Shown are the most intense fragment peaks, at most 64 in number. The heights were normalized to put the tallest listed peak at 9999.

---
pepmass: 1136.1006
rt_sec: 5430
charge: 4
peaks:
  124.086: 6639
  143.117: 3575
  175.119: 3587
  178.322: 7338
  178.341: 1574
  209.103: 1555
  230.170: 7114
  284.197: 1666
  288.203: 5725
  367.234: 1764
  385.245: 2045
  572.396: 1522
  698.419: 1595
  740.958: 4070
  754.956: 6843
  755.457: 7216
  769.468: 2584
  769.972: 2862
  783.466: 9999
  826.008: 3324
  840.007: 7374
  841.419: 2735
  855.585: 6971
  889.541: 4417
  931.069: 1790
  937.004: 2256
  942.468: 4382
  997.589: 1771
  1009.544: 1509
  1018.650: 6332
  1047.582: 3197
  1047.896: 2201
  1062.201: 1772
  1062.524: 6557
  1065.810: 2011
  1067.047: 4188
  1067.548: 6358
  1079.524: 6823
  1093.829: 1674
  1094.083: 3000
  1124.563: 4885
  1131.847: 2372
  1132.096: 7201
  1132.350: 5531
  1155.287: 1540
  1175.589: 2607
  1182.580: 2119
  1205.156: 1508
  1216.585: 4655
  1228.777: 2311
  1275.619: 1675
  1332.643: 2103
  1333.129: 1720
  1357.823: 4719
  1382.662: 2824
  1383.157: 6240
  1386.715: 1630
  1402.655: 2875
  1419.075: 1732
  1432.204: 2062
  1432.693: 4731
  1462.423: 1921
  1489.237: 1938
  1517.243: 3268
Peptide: GILTLK(tmt)YPIEHGIITNWDDMEK(tmt)IWHHTFYNELR (0.99)
Mods: a TMT 6/10/11-plex tag on K6 and a TMT 6/10/11-plex tag on K22 | Molecular formula: C206[13C]8H320N50[15N]2O55S | Calculated monoisotopic mass: 4540.3771 Da | Mass error: -0.8 ppm | Intensity explained: 51% | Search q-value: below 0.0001 | Measured neutral mass: 4540.373 Da
Assignments:
143.12 → a2
175.12 → y1
230.17 → cleaved tag
284.20 → b3
288.20 → y2
367.23 → b4-H2O
385.25 → b4
572.40 → internal TLK(tmt)
841.42 → y6
855.59 → b6
889.54 → b14²⁺
937.00 → y12²⁺
942.47 → y7
1009.54 → b22³⁺
1018.65 → b7
1062.20 → y23³⁺
1067.05 → y14²⁺
1067.55 → y14²⁺ M+1
1079.52 → y8
1124.56 → y15²⁺
1131.85 → precursor-NH3⁴⁺
1132.10 → precursor-NH3⁴⁺ M+1
1132.35 → precursor-NH3⁴⁺ M+2
1205.16 → b19²⁺
1216.59 → y9
1228.78 → b9
1357.82 → b10
1382.66 → y19²⁺
1383.16 → y19²⁺ M+1
1402.66 → y10

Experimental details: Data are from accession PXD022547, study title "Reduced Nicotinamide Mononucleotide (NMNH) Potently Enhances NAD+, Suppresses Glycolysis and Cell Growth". Source species: Homo sapiens. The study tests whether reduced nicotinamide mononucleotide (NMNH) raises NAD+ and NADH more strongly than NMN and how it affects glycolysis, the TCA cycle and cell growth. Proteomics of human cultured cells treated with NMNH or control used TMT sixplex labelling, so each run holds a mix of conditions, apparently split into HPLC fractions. Recorded for this sample: material: cultured cells. Proteins were subjected to digestion with trypsin. MS/MS on Orbitrap Fusion Lumos, fragmentation by HCD.